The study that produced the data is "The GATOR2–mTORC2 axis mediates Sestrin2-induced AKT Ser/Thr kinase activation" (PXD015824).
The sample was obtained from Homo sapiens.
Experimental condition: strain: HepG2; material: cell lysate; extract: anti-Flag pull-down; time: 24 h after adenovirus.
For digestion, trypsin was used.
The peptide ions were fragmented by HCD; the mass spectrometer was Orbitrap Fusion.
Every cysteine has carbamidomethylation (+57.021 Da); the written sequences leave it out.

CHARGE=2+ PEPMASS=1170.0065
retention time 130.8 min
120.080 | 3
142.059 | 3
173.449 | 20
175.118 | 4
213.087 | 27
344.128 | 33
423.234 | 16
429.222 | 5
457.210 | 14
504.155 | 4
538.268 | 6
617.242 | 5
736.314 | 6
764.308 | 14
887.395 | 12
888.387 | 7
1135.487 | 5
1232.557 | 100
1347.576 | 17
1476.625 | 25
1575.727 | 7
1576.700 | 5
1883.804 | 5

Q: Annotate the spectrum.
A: y10 at 1232.557 | b3 at 344.128 | b2 at 213.087 | y12 at 1476.625 | y11 at 1347.576 | y3 at 423.234 | b4 at 457.210 | b6 at 764.308 | y7 at 887.395 | y4 at 538.268 | a6 at 736.314 | b5 at 617.242 | y9 at 1135.487 | y1 at 175.118 | imm. F at 120.080

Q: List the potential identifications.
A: PDMLCFVEDPTFGYEDFTR - 99%

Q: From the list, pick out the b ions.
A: b2, b3, b4, b5 and b6.

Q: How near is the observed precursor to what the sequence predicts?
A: Compared with the calculated m/z (1170.0034), the error amounts to +2.7 ppm.